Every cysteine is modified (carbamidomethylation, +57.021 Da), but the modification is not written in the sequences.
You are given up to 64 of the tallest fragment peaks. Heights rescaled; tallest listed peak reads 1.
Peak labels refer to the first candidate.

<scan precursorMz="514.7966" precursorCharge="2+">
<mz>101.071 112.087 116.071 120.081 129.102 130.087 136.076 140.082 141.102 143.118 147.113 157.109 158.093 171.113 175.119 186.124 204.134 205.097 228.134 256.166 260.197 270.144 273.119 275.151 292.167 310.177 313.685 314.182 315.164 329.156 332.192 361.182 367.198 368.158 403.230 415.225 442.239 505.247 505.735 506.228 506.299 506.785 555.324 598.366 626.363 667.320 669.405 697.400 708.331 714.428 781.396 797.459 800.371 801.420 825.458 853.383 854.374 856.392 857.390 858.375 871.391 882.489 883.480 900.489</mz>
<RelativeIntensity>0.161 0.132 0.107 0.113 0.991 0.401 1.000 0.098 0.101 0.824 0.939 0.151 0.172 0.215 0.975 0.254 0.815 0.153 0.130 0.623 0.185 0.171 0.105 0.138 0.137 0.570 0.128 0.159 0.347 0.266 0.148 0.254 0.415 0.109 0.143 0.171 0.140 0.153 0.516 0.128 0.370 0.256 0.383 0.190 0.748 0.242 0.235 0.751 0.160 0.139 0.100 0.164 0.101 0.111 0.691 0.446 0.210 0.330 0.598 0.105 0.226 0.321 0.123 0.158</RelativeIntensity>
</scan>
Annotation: 147.113 y1; 204.134 y2; 332.192 y3; 403.230 y4; 329.156 b3; 442.239 b4; 555.324 b5; 626.363 b6; 313.685 b6 2+; 697.400 b7; 825.458 b8; 129.102 y1-H2O; 130.087 y1-NH3; 186.124 y2-H2O; 314.182 y3-H2O; 315.164 y3-NH3; 797.459 y8-H2O; 598.366 a6; 669.405 a7; 256.166 internal LAA; 101.071 immonium Q; 112.087 immonium R-NH3
Ranking:
1) RGDLLAAQGK	confident
Modified residues: none
Chemical formula: C43H77N15O14
Explained intensity: 44%
Backbone bonds with an ion: 7 of 9
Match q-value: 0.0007
Protein match: Ancillary SecYEG translocon subunit (C7S16_0919, A0AAW9CWU6)
Location: 165-174
Observed mass: 1027.579 Da
Order not fixed by the main ion series: R1-D3

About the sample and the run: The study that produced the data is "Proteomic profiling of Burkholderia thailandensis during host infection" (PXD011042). Species listed for the study: Homo sapiens and Burkholderia thailandensis. Conditions of this sample: extract: total lysate (input); fraction: gel band 9. Peptides were generated by digestion with trypsin. Mass spectrometer: Q Exactive.